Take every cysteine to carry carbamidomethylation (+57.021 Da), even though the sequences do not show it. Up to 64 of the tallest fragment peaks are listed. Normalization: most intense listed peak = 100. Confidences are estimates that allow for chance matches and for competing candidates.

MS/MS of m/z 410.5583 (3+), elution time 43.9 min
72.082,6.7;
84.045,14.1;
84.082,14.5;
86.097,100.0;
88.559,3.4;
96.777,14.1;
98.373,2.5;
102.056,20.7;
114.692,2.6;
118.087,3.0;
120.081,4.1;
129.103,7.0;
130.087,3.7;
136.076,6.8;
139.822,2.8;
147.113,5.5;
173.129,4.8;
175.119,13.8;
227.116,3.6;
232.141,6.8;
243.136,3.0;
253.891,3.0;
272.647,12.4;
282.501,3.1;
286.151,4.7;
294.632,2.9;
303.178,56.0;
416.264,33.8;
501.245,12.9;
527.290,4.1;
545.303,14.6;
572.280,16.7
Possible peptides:
1. SRQEALEIAGR (99%)
PTMs: none; Molecular formula: C50H88N18O18; Mass error: +0.5 ppm; Bond coverage: 7 of 10; From protein: Translation initiation factor IF-3 (infC, P55872); Residues: 31-41; Precursor neutral mass: 1228.653 Da
Assignments:
84.045 → Imm-E-H2O
86.097 → Imm-L/I
102.056 → Imm-E
175.119 → y1
227.116 → b2-NH3
232.141 → y2
243.136 → int(LE)
286.151 → y3-NH3
303.178 → y3
416.264 → y4
501.245 → b4
527.290 → y5-H2O
545.303 → y5
572.280 → b5

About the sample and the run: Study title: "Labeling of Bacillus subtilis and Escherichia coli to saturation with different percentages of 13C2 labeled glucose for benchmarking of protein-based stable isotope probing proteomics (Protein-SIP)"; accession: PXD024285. The study's record names Escherichia coli and Bacillus subtilis subsp. subtilis 6051-HGW. Sample details: strain: ATCC 6051; material: cells; medium: Bacillus minimal medium with glucose; treatment: glucose-2-13C labeling; dose: 0% 13C2 glucose (natural abundance). Cleaved with trypsin. Recorded with HCD fragmentation (instrument: Q Exactive Plus).